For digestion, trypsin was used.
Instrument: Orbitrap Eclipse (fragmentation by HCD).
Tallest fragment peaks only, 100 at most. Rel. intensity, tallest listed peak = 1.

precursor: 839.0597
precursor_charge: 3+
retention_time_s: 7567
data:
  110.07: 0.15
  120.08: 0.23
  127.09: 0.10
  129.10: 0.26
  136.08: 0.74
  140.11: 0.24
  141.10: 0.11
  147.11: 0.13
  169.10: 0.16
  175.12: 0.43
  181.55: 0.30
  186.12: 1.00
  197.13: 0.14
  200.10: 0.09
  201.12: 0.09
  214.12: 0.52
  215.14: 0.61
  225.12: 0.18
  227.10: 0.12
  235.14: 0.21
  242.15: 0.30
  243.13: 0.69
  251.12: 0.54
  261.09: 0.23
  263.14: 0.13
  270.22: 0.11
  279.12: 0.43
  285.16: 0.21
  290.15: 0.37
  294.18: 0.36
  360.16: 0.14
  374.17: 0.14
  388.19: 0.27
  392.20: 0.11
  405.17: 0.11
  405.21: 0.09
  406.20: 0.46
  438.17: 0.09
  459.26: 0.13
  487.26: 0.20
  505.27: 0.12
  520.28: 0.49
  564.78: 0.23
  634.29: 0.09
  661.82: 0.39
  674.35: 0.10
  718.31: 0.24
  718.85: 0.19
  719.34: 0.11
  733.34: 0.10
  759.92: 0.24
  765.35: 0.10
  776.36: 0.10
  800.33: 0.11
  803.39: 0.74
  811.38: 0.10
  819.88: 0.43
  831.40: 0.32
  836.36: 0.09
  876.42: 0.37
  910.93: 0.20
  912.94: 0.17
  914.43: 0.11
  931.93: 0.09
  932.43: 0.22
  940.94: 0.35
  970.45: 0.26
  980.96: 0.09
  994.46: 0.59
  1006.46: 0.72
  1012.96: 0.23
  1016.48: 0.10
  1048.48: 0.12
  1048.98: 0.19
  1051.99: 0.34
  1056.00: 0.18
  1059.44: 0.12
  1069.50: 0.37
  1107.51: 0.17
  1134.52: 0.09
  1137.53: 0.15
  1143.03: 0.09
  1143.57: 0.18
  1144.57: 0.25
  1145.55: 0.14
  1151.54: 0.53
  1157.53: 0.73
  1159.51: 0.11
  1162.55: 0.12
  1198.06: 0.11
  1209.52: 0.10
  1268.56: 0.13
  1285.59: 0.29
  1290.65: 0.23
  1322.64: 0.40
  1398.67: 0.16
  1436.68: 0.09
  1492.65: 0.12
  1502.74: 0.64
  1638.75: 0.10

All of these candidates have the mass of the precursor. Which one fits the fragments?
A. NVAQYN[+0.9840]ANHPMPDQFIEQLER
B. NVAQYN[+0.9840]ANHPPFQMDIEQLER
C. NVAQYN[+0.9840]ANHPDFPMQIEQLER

Answer: C
b and y ion matches: 9 for A, 9 for B and 11 for C.

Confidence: probable
Lower-ranked matches: NVAQYNAN[+0.9840]HPDFPMQIEQLER, unlikely
Matched peaks for the leading candidate: 186.12 -> a2, 136.08 -> immonium Y, 1502.74 -> y12, 1151.54 -> y19++, 214.12 -> b2, 175.12 -> y1, 1051.99 -> y17++, 970.45 -> y16++, 1290.65 -> y10, 120.08 -> immonium F, 285.16 -> b3, 1143.57 -> y9, 1107.51 -> y18-NH3++, 912.94 -> y15++, 110.07 -> immonium H, 360.16 -> int PDF, 674.35 -> y5, 438.17 -> int N[+0.9840]ANH, 1143.03 -> y19-NH3++